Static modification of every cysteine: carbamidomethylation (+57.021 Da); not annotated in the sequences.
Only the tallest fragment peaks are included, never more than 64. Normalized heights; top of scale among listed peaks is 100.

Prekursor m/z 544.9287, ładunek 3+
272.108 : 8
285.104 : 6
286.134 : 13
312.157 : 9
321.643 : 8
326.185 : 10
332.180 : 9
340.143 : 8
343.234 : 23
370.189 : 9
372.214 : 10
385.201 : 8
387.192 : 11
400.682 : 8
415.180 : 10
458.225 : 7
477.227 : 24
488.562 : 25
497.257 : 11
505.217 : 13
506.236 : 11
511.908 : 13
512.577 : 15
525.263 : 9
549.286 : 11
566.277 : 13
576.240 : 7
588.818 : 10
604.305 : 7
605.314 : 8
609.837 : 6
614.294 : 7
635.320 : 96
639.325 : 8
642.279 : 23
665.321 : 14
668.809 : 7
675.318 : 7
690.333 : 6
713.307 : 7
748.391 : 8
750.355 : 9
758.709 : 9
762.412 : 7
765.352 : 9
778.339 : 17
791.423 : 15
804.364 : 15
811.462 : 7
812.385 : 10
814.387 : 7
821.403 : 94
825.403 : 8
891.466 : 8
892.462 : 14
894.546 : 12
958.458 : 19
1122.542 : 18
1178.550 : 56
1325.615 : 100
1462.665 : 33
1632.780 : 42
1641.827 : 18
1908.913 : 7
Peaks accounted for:
505.22 HFGY internal
511.91 y12+++
635.32 y5
665.32 b11++
675.32 b6
804.36 y6-NH3
812.39 b7
821.40 y6
958.46 y7
1178.55 y9
1325.62 y10
1462.67 y11
1632.78 parent
Interpretation: VAHFGYHWSLMER
Estimated probability: 99%
Modifications: none; Monoisotopic mass: 1631.7667 Da; Backbone bonds with an ion: 8 of 12; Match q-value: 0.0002; Residues whose order the peaks leave open: G5-Y6, S9-M11, E12-R13

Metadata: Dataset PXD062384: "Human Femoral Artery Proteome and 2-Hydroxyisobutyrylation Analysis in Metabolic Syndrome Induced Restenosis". Sample species: Homo sapiens. The digestion used trypsin. The spectra were recorded on timsTOF Pro. Fragment peaks have been charge-reduced to 1+ wherever their charge could be determined.